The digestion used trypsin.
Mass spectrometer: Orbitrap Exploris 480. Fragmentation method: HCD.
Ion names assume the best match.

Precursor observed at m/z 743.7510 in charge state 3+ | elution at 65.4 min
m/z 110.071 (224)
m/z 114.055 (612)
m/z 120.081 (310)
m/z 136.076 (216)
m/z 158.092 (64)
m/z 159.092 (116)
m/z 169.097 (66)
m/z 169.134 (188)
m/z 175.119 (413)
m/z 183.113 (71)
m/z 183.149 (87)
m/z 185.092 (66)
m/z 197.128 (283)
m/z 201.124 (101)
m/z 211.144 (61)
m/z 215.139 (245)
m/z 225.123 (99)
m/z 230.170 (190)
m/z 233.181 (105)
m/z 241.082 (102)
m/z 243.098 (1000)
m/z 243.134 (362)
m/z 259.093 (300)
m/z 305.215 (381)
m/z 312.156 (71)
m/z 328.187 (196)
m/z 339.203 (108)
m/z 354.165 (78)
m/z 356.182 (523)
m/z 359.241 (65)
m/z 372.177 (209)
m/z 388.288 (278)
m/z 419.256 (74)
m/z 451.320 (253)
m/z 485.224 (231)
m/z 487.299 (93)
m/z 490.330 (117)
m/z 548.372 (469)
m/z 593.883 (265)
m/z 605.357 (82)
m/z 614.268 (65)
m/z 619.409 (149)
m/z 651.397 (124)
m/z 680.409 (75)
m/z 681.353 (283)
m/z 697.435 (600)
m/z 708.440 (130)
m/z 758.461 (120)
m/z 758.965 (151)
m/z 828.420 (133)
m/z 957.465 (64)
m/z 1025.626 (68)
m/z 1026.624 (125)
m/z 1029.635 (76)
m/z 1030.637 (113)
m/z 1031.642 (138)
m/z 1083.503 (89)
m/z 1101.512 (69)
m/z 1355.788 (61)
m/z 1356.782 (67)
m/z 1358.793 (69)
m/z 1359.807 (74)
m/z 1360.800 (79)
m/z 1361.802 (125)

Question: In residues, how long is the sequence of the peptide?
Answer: Residues: 15.

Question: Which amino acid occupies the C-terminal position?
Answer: K, lysine.

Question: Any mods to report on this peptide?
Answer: Yes, the peptide is modified: a TMTpro tag on the N-terminus and a TMTpro tag on K15.

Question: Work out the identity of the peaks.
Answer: 451.320: y1 +K[TMTpro] | 548.372: y2 +P | 619.409: y3 +A | 419.256: b1 +[TMTpro]-N | 681.353: b3 +FD | 828.420: b4 +F | 957.465: b5 +E | 1101.512: b7 +GS | 1083.503: b7-H2O | 120.081: immonium F | 305.215: whole tag

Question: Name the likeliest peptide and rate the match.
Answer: [TMTpro]-NFDFEGSLSPVIAPK[TMTpro], near certain

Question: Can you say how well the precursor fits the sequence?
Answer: A theoretical m/z of 743.7519 puts the error at -1.2 ppm.

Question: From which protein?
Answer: Anaphase-promoting complex subunit 1 (ANAPC1, Q9H1A4), residues 680 to 694.

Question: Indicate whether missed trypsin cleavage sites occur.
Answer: It has none.